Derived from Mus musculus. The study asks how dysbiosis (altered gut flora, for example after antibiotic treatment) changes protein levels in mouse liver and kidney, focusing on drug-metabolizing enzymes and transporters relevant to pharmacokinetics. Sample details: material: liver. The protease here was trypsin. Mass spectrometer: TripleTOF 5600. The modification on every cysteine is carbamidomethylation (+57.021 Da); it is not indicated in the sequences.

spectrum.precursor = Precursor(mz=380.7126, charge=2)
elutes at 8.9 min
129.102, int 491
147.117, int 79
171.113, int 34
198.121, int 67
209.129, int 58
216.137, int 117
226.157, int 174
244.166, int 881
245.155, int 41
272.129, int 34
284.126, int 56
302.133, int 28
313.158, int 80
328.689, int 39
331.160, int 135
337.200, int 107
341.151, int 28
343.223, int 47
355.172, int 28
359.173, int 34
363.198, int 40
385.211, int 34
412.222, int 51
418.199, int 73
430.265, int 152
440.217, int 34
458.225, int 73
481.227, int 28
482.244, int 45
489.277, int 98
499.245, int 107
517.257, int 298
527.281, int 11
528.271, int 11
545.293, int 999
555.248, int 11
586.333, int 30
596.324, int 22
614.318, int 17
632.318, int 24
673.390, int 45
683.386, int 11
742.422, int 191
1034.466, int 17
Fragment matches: 244.166 = y2 +PK, 430.265 = y4 +SV, 545.293 = y5 +D, 673.390 = y6 +K, 337.200 = y6^2, 216.137 = b2 +SK, 331.160 = b3 +D, 418.199 = b4 +S, 517.257 = b5 +V, 614.318 = b6 +P, 129.102 = y1-H2O, 226.157 = y2-H2O, 527.281 = y5-H2O, 528.271 = y5-NH3, 328.689 = y6-NH3^2, 198.121 = b2-H2O, 499.245 = b5-H2O, 284.126 = int. DSV-H2O, 302.133 = int. DSV
Leading candidate: SKDSVPK
Reliability: almost certain
Mods: none
Calculated monoisotopic mass: 759.4127 Da
Precursor error: -2.7 ppm
Matched intensity: 76%
Cleavages seen: 6 of 6
Residues the ladder does not order: none